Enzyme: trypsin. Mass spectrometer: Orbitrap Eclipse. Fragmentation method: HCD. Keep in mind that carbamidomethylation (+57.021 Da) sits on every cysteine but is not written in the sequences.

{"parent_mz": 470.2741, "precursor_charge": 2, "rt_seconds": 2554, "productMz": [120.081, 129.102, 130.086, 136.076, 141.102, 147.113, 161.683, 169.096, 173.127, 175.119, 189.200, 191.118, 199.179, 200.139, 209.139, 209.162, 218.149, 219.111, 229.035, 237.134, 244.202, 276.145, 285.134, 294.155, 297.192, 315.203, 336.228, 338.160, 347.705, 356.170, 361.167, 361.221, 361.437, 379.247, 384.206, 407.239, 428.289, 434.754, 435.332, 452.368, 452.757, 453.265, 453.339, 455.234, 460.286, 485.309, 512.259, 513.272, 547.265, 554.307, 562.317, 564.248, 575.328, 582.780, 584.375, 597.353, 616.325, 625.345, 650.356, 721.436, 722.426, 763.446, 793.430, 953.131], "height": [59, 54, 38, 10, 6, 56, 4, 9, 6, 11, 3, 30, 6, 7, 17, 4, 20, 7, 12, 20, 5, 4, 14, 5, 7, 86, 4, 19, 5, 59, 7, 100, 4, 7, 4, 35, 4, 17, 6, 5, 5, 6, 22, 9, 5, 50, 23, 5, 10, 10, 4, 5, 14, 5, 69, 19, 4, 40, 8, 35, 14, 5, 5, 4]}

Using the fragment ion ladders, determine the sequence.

For precursor m/z 470.2741 and charge 2+: neutral mass 938.534 Da.

Stepping through the y ions from the C-terminus, beginning from water plus a proton (19.018):
y1 147.113: +128.095 = K
y2 218.149: +71.036 = A
y3 315.203: +97.054 = P
y4 428.289: +113.086 = L/I
y5 485.309: +57.020 = G
y6 584.375: +99.066 = V
y7 721.436: +137.061 = H
Subtracting the last y ion from MH+: 218.10 = possibly A + F (order not shown)

b fragments, read from the N-terminus, starting with one proton (1.007):
b2 219.111: +218.104 = possibly A + F (order not shown)
b3 356.170: +137.059 = H
b4 455.234: +99.064 = V
b5 512.259: +57.025 = G
b6 625.345: +113.086 = L/I
b8 793.430: +168.085 = possibly A + P (order not shown)
Interval from the last b ion to the full peptide (MH+ less H2O): 128.10 = K

Partial sequence: <gap 218.104>HVGLPAK. Any L could be I.

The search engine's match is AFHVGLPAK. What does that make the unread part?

218.104 Da is AF, whose residues add up to 218.106.
The peptide's calculated mass is 938.534 Da.

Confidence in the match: 99%
Peaks accounted for:
| m/z | ion |
|---|---|
| 147.113 | y(1) |
| 218.149 | y(2) |
| 315.203 | y(3) |
| 428.289 | y(4) |
| 485.309 | y(5) |
| 584.375 | y(6) |
| 721.436 | y(7) |
| 361.221 | y(7)++ |
| 434.754 | y(8)++ |
| 219.111 | b(2) |
| 356.170 | b(3) |
| 455.234 | b(4) |
| 512.259 | b(5) |
| 625.345 | b(6) |
| 793.430 | b(8) |
| 129.102 | y(1)-H2O |
| 130.086 | y(1)-NH3 |
| 200.139 | y(2)-H2O |
| 297.192 | y(3)-H2O |
| 338.160 | b(3)-H2O |
| 191.118 | a(2) |
| 597.353 | a(6) |
| 141.102 | int(PA-CO) |
| 169.096 | int(PA) |
| 209.139 | int(HV-CO) |
| 237.134 | int(HV) |
| 285.134 | int(FH) |
| 294.155 | int(HVG) |
| 407.239 | int(HVGL) |
| 120.081 | immonium F |